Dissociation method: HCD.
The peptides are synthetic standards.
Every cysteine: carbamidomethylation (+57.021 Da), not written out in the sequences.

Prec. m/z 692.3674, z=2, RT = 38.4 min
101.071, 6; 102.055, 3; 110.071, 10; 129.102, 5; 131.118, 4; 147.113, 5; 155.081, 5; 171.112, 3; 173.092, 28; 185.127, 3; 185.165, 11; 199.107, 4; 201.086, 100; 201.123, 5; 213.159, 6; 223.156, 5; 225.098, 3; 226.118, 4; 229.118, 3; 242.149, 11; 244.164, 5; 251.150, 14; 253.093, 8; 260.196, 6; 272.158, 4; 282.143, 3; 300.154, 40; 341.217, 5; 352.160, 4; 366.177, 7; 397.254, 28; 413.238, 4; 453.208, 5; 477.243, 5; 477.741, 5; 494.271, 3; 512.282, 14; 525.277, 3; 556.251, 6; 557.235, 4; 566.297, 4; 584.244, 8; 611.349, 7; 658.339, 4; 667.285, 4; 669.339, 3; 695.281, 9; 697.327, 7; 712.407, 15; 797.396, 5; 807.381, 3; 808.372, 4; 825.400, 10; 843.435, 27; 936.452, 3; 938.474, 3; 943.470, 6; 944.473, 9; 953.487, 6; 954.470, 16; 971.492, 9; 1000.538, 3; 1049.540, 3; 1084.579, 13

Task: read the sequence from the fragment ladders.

Since the precursor at m/z 692.3674 has charge 2+, its neutral mass is 1382.720 Da.

With water plus a proton (19.018) as the starting point, the y ladder from the C-terminus reads:
y1 147.113: +128.095 = K
y2 260.196: +113.083 = L/I
y3 397.254: +137.058 = H
y4 512.282: +115.028 = D
y5 611.349: +99.067 = V
y7 843.435: +232.086 = a gap, perhaps M + T
y8 971.492: +128.057 = Q
y9 1084.579: +113.087 = L/I
The last y ion falls 299.15 short of MH+, which corresponds to a gap, perhaps L/I + W

b ladder, read from the N-terminal end, beginning with a proton (1.007):
b2 201.086: +200.079 = a gap, perhaps A + E
b3 300.154: +99.068 = V
b4 413.238: +113.084 = L/I

Together the steps give <200.079>VLQ<232.086>VDHLK, with each open stretch written as its mass. I and L are not distinguished.

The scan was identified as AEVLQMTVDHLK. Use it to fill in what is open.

200.079 Da is AE, whose residues add up to 200.080.
232.086 Da is MT, whose residues add up to 232.088.
The peptide's calculated mass is 1382.723 Da.

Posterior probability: 99%
Peak identities:
101.071,immonium Q
102.055,immonium E
110.071,immonium H
129.102,y1-H2O
147.113,y1
173.092,a2
185.165,int(VL-CO)
201.086,b2
201.123,int(TV)
213.159,int(VL)
223.156,int(HL-CO)
225.098,int(DH-CO)
229.118,int(EV)
242.149,int(LQ)
251.150,int(HL)
253.093,int(DH)
260.196,y2
272.158,a3
282.143,b3-H2O
300.154,b3
341.217,int(VLQ)
352.160,int(VDH)
366.177,int(DHL)
397.254,y3
413.238,b4
453.208,int(TVDH)
477.243,y8-H2O²⁺
477.741,y8-NH3²⁺
494.271,y4-H2O
512.282,y4
611.349,y5
843.435,y7
953.487,y8-H2O
954.470,y8-NH3
971.492,y8
1084.579,y9